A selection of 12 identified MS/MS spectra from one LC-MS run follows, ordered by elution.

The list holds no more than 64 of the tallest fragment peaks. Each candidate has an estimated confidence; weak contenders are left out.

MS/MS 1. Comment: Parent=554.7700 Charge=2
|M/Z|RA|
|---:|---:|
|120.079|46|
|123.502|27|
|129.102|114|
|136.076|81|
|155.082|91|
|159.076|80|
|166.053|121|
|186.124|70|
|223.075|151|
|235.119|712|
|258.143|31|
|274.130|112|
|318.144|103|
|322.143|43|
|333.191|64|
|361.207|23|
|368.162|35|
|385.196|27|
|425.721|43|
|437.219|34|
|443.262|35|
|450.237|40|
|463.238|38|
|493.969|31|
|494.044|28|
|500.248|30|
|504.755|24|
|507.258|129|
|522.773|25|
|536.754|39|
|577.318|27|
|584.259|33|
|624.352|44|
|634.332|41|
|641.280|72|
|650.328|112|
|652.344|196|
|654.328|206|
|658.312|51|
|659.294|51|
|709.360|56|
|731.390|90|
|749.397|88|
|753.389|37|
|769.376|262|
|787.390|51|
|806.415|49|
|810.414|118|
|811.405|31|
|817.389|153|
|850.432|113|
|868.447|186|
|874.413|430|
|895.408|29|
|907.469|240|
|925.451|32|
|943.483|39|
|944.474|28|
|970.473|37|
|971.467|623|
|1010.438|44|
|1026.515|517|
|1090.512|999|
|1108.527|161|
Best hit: HPGYFGKVGM(ox)
Confidence: high
Marked peaks: 120.079 = immonium F, 136.076 = immonium Y, 155.082 = int. PG, 159.076 = y2-CH4SO, 166.053 = y1, 186.124 = int. GK, 223.075 = y2, 235.119 = b2, 258.143 = y3-CH4SO, 274.130 = b3-H2O, 318.144 = int. PGY, 322.143 = y3, 333.191 = int. FGK, 368.162 = int. GYF, 385.196 = b7-H2O^2+, 443.262 = y5-CH4SO, 450.237 = y4, 463.238 = b9-H2O^2+, 507.258 = y5, 584.259 = b5-H2O, 641.280 = b6-H2O, 650.328 = int. PGYFGK, 654.328 = y6, 659.294 = b6, 753.389 = y7-CH4SO, 769.376 = b7-H2O, 787.390 = b7, 810.414 = y8-CH4SO, 817.389 = y7, 868.447 = b8-H2O, 874.413 = y8, 907.469 = y9-CH4SO, 943.483 = b9, 971.467 = y9, 1108.527 = parent

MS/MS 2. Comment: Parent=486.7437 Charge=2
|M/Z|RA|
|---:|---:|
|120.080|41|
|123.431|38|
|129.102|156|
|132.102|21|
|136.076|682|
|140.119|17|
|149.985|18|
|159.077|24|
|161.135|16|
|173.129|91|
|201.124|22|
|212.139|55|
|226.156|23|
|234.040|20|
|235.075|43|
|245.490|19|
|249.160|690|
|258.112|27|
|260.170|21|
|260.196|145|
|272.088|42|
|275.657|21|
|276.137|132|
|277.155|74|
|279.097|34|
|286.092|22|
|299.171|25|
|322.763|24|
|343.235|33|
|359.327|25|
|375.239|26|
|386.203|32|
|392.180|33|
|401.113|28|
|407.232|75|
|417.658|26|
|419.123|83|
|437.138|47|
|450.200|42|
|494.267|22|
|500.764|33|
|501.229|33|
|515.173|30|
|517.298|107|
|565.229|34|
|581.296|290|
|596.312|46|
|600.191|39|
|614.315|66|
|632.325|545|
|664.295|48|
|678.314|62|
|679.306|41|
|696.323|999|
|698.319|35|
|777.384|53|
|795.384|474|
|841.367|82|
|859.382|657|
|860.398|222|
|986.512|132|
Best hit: IYDSSM(ox)KL
Confidence: high
Marked peaks: 132.102 = y1, 136.076 = immonium Y, 235.075 = int. SM(ox), 249.160 = a2, 260.196 = y2, 276.137 = int. M(ox)K, 277.155 = b2, 279.097 = int. YD, 343.235 = y3-CH4SO, 392.180 = b3, 407.232 = y3, 450.200 = int. SSM(ox)K, 494.267 = y4, 517.298 = y5-CH4SO, 581.296 = y5, 632.325 = y6-CH4SO, 678.314 = y6-H2O, 696.323 = y6, 795.384 = y7-CH4SO, 841.367 = b7, 859.382 = y7

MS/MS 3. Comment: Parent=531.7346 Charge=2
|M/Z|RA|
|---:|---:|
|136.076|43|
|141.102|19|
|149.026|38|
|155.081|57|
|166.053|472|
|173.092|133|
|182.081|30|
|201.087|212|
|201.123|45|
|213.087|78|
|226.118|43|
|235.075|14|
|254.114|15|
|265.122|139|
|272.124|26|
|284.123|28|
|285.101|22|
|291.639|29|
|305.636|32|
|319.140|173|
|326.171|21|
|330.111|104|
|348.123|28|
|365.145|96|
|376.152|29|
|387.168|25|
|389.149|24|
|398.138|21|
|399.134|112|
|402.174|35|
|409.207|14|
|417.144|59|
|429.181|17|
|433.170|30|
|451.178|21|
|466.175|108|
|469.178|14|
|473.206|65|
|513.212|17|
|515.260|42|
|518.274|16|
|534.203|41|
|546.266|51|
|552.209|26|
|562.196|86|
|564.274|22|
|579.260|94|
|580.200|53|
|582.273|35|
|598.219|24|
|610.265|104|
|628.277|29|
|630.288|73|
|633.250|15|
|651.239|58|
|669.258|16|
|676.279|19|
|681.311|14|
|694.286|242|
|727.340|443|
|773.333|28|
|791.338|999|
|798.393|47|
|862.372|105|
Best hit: EAAPDIM(ox)HY
Confidence: high
Marked peaks: 136.076 = immonium Y, 173.092 = a2, 182.081 = y1, 201.087 = b2, 213.087 = int. PD, 254.114 = b3-H2O, 272.124 = b3, 284.123 = int. APD, 285.101 = int. M(ox)H, 319.140 = y2, 326.171 = int. PDI, 376.152 = int. DIM(ox), 387.168 = y6-H2O^2+, 402.174 = y3-CH4SO, 466.175 = y3, 473.206 = int. PDIM(ox), 513.212 = int. DIM(ox)H, 515.260 = y4-CH4SO, 579.260 = y4, 610.265 = int. PDIM(ox)H, 630.288 = y5-CH4SO, 676.279 = y5-H2O, 694.286 = y5, 727.340 = y6-CH4SO, 773.333 = y6-H2O, 791.338 = y6, 862.372 = y7

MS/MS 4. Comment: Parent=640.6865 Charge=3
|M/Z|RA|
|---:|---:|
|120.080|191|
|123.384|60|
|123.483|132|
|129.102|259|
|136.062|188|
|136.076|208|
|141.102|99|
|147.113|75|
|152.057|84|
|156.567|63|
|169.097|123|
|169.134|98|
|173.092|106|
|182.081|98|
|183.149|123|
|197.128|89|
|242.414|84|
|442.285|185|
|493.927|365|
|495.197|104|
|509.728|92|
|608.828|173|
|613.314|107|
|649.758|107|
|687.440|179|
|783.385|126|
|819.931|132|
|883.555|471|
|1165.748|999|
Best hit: APINFHQNDPVEIKAVK
Confidence: fairly high
Marked peaks: 120.080 = immonium F, 129.102 = y1-H2O, 141.102 = a2, 147.113 = y1, 169.097 = b2, 442.285 = y8^2+, 495.197 = int. HQND, 687.440 = y6, 819.931 = y14^2+, 883.555 = y8

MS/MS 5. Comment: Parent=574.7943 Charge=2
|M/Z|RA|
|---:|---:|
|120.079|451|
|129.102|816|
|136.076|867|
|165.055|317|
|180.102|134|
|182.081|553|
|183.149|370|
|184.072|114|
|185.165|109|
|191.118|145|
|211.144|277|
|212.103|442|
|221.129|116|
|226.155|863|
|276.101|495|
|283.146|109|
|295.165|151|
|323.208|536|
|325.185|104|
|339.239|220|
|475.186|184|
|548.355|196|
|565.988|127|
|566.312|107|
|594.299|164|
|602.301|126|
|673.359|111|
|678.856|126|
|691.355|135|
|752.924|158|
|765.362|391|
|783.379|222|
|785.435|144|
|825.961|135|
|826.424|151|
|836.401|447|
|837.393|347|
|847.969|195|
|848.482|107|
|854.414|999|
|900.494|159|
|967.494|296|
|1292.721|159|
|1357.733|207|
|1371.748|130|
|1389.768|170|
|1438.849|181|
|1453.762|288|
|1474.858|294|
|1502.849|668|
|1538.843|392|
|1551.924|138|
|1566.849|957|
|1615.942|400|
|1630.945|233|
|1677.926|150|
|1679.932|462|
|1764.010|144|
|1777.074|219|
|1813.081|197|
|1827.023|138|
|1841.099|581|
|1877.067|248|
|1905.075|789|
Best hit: YPHGINTAIY
Confidence: fairly high
Marked peaks: 136.076 = immonium Y, 182.081 = y1, 295.165 = y2, 765.362 = b7-H2O, 783.379 = b7, 826.424 = a8, 836.401 = b8-H2O, 837.393 = b8-NH3, 854.414 = b8, 967.494 = b9

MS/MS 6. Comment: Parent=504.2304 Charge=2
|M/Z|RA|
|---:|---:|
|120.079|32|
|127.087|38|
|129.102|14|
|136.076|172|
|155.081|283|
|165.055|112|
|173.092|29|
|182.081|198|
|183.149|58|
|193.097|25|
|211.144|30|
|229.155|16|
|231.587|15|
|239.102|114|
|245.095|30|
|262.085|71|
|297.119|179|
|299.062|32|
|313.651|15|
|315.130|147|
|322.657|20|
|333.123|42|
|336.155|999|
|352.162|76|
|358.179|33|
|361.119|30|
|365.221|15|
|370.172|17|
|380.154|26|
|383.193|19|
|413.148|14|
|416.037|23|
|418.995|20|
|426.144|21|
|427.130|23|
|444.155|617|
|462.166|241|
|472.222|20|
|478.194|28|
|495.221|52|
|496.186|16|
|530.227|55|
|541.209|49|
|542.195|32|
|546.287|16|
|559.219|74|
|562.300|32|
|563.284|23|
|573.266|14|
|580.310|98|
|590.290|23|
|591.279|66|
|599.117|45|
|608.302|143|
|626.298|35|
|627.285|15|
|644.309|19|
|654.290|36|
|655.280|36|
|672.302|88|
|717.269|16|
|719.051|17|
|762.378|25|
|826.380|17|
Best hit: EANM(ox)PLPGY
Confidence: high
Marked peaks: 127.087 = int. PG-CO, 136.076 = immonium Y, 155.081 = int. PG, 173.092 = a2, 182.081 = y1, 183.149 = int. PL-CO, 211.144 = int. PL, 239.102 = y2, 245.095 = int. M(ox)P, 262.085 = int. NM(ox), 297.119 = b3-H2O, 315.130 = b3, 333.123 = int. ANM(ox), 336.155 = y3, 358.179 = int. M(ox)PL, 365.221 = int. PLPG, 444.155 = b4-H2O, 462.166 = b4, 472.222 = int. NM(ox)PL, 495.221 = parent-H2O^2+, 541.209 = b5-H2O, 542.195 = b5-NH3, 546.287 = y5, 559.219 = b5, 608.302 = b6-CH4SO, 644.309 = a6, 654.290 = b6-H2O, 655.280 = b6-NH3, 672.302 = b6, 762.378 = b8-CH4SO, 826.380 = b8

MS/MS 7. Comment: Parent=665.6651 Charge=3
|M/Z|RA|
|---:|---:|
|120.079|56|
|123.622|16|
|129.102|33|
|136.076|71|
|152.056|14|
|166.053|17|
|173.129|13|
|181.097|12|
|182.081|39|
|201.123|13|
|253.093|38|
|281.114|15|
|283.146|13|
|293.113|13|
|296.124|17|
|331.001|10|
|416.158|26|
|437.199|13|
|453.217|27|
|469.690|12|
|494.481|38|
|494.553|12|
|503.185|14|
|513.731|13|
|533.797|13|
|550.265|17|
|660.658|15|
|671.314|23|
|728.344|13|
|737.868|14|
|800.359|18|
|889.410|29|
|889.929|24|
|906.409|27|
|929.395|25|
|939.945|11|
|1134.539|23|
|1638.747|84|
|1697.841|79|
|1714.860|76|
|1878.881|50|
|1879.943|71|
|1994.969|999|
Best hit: VTRYIYNREEYARFD
Confidence: fairly high
Marked peaks: 120.079 = immonium F, 136.076 = immonium Y, 173.129 = a2, 201.123 = b2, 281.114 = y2, 533.797 = b8^2+, 671.314 = y5, 800.359 = y6, 889.410 = y13-NH3^2+, 929.395 = y7, 939.945 = y14-NH3^2+, 1638.747 = y12, 1697.841 = b13-NH3, 1714.860 = b13, 1878.881 = y14-NH3, 1994.969 = parent

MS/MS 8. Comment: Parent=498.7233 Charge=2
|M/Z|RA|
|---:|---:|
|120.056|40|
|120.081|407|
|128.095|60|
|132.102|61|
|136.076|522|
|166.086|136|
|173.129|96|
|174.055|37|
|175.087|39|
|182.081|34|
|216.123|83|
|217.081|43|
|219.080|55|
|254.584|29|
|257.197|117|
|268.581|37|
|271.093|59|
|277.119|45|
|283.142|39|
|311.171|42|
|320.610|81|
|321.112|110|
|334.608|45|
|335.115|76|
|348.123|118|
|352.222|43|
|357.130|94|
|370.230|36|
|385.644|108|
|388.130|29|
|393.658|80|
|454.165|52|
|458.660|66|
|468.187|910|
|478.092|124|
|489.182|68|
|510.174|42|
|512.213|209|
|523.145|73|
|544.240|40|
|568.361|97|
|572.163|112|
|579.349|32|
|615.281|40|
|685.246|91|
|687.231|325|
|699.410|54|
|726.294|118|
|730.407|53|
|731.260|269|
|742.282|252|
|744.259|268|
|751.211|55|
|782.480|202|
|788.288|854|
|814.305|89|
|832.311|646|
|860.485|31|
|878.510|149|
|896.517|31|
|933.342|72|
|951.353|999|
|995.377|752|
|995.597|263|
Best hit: M(ox)AEPVASEF
Confidence: fairly high
Marked peaks: 120.081 = immonium F, 166.086 = y1, 219.080 = b2, 277.119 = y2-H2O, 348.123 = b3, 544.240 = b5, 615.281 = b6

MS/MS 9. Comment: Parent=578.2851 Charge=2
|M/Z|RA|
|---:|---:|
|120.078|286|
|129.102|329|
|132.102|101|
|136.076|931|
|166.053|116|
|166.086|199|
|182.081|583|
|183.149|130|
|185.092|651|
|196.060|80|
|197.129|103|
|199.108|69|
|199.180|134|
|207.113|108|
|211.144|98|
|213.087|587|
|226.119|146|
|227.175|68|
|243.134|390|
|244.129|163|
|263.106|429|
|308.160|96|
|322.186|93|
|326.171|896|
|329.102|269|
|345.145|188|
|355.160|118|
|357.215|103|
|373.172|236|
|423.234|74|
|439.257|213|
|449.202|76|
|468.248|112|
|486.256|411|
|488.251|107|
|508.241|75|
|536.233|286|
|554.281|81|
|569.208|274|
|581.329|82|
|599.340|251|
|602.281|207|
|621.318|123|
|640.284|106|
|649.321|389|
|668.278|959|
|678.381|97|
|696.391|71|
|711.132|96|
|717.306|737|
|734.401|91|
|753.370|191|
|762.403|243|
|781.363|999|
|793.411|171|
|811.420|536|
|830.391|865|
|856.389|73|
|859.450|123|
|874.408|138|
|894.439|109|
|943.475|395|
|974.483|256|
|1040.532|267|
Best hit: DPLIDKEYY
Confidence: high
Marked peaks: 136.076 = immonium Y, 182.081 = y1, 183.149 = int. PL-CO, 185.092 = a2, 199.180 = int. LI-CO, 211.144 = int. PL, 213.087 = b2, 227.175 = int. LI, 244.129 = int. DK, 308.160 = b3-H2O, 326.171 = b3, 345.145 = y2, 355.160 = int. DKE-H2O, 357.215 = int. IDK, 373.172 = int. DKE, 439.257 = b4, 486.256 = int. IDKE, 536.233 = int. DKEY, 554.281 = b5, 602.281 = y4, 696.391 = int. PLIDKE, 717.306 = y5, 793.411 = b7-H2O, 811.420 = b7, 830.391 = y6, 943.475 = y7, 974.483 = b8, 1040.532 = y8

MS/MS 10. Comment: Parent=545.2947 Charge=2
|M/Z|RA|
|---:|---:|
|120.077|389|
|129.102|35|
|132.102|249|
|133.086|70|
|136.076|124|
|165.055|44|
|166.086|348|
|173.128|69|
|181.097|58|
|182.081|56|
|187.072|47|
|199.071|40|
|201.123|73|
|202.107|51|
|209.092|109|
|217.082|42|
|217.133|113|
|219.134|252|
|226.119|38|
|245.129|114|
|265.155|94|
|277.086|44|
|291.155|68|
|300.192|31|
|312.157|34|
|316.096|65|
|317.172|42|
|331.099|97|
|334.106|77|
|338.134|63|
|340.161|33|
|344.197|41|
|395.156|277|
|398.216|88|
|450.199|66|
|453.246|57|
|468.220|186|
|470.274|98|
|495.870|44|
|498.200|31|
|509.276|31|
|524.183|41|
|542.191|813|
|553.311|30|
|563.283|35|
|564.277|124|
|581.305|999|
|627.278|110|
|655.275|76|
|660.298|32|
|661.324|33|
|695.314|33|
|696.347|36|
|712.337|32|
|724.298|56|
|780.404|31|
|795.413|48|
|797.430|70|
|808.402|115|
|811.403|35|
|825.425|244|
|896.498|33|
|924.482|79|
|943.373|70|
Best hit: LPQNQPFVF
Confidence: high
Marked peaks: 166.086 = y1, 265.155 = y2, 340.161 = int. PQN, 344.197 = int. PFV, 453.246 = b4, 468.220 = int. PQNQ, 509.276 = y4, 553.311 = a5, 564.277 = b5-NH3, 581.305 = b5, 661.324 = b6-NH3, 712.337 = int. PQNQPF, 797.430 = a7, 808.402 = b7-NH3, 825.425 = b7

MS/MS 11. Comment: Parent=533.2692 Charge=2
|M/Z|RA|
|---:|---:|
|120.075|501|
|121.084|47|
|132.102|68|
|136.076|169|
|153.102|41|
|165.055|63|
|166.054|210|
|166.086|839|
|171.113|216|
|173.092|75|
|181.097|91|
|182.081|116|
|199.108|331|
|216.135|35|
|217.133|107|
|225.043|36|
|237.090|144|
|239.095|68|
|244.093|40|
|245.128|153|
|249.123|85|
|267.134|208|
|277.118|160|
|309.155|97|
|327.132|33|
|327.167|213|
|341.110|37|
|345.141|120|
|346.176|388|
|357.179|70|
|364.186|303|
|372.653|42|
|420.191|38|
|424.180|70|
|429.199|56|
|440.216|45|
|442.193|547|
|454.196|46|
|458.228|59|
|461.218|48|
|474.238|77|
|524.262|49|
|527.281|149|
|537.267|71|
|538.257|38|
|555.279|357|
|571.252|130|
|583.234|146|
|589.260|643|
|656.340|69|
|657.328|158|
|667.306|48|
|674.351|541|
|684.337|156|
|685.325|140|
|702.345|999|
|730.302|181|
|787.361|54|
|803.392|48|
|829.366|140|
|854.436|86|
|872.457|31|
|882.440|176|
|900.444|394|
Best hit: FPTQDLPTF
Confidence: fairly high
Marked peaks: 166.086 = y1, 171.113 = int. PT-CO, 181.097 = int. PT-H2O, 199.108 = int. PT, 217.133 = a2, 244.093 = int. QD, 245.128 = b2, 249.123 = y2-H2O, 267.134 = y2, 309.155 = int. PTQ-H2O, 327.132 = int. TQD-H2O, 327.167 = int. PTQ, 345.141 = int. TQD, 346.176 = b3, 357.179 = int. QDL, 364.186 = y3, 442.193 = int. PTQD, 474.238 = b4, 524.262 = parent-H2O^2+, 555.279 = int. PTQDL, 571.252 = b5-H2O, 589.260 = b5, 674.351 = a6, 684.337 = b6-H2O, 685.325 = b6-NH3, 702.345 = b6, 803.392 = y7-H2O, 882.440 = b8-H2O, 900.444 = b8

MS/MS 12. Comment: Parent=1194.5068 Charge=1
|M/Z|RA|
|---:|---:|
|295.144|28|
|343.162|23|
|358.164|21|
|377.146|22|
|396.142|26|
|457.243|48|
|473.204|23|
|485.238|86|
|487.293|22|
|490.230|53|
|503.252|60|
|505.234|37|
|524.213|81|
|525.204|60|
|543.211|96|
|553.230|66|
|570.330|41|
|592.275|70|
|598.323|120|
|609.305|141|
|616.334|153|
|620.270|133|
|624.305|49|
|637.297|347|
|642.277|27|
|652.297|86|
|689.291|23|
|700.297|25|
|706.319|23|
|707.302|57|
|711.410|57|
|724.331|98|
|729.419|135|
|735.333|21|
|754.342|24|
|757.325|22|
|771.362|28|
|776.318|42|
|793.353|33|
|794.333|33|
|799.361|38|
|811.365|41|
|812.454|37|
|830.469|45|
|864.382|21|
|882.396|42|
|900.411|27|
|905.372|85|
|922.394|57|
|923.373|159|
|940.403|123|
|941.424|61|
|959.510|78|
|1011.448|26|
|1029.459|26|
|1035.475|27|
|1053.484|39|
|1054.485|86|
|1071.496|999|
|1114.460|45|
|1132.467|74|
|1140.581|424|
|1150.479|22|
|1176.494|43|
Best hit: FFEEVFTEM(ox)
Confidence: fairly high
Marked peaks: 295.144 = b2, 396.142 = y3, 525.204 = y4-H2O, 543.211 = y4, 553.230 = b4, 624.305 = a5, 642.277 = y5, 652.297 = b5, 799.361 = b6, 882.396 = b7-H2O, 900.411 = b7, 1011.448 = b8-H2O, 1029.459 = b8, 1176.494 = parent-H2O

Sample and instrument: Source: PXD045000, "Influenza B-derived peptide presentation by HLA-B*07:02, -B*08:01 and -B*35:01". Species of origin: Homo sapiens. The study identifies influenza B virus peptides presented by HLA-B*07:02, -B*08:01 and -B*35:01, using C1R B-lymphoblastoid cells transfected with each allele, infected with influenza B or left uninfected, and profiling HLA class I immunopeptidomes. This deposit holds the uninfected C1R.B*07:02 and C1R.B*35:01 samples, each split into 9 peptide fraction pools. Sample conditions: strain: C1R.B*35:01; material: B-lymphoblastoid cells; genotype: transfected with HLA-B*35:01; treatment: uninfected; extract: HLA class I peptides immunopurified with W6/32 antibody; fraction: pool 7. No protease was added before measurement. Acquisition instrument: Q Exactive.